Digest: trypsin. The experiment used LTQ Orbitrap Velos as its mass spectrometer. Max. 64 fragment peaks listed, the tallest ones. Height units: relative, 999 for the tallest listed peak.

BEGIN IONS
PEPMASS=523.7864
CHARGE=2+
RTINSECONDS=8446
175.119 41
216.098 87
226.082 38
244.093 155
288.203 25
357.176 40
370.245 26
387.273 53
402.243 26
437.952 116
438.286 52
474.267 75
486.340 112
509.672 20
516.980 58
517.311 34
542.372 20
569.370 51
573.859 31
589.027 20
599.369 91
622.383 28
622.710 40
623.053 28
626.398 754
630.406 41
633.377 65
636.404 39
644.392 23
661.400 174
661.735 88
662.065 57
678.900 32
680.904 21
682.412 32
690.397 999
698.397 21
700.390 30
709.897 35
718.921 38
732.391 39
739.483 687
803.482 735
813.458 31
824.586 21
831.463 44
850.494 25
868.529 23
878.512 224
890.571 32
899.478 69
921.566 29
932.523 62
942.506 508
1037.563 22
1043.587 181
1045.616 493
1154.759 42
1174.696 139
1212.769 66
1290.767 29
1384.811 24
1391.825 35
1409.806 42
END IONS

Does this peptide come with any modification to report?
Yes: oxidation on M5.

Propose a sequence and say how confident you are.
NEIGM[+15.9949]VVIR 99%

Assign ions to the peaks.
175.119: y1 +R
288.203: y2 +I
387.273: y3 +V
486.340: y4 +V
633.377: y5 +M[+15.9949]
690.397: y6 +G
803.482: y7 +I
402.243: y7++
932.523: y8 +E
244.093: b2 +NE
357.176: b3 +I
370.245: y3-NH3
626.398: y6-CH4SO
739.483: y7-CH4SO
868.529: y8-CH4SO
226.082: b2-H2O
216.098: a2

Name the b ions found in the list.
b2 and b3.

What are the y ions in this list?
y1, y2, y3, y4, y5, y6, y7 and y8.

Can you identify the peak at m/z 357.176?
The peak at m/z 357.176 is the ion b3, which here means the first 3 residues (NEI), charge 1+.